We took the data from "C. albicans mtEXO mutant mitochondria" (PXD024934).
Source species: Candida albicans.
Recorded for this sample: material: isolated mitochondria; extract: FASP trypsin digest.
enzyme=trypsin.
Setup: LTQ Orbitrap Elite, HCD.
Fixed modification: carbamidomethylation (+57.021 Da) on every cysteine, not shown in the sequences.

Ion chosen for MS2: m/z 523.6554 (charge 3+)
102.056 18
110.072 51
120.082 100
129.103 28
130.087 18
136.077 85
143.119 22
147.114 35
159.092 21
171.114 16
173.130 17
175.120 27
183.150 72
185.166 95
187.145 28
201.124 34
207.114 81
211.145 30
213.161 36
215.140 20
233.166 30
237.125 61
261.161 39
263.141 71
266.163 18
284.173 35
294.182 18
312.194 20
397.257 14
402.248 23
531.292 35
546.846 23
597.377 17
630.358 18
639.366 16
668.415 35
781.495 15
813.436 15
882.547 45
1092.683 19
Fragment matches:
y1+ 147.114
y2+ 284.173
y3+ 397.257
y5+ 597.377
y6+ 668.415
y7+ 781.495
y8+ 882.547
y10+ 1092.683
y10++ 546.846
b2+ 213.161
y1-H2O+ 129.103
y1-NH3+ 130.087
y2-H2O+ 266.163
a2+ 185.166
internal PIT-H2O 294.182
internal PIT 312.194
H immonium 110.072
Y immonium 136.077
Best hit: VLTYPITIASILHK
Conf.: very strong
Mods: none
Monoisotopic mass: 1567.9338 Da
Error: +6.8 ppm
Explained intensity: 43%
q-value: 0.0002
From protein: Mss51p (MSS51, A0A1D8PU44)
Residues: 168-181
Taxon: Candida albicans
Residues whose order the peaks leave open: V1-L2, T3-Y4, P5-I6, S10-I11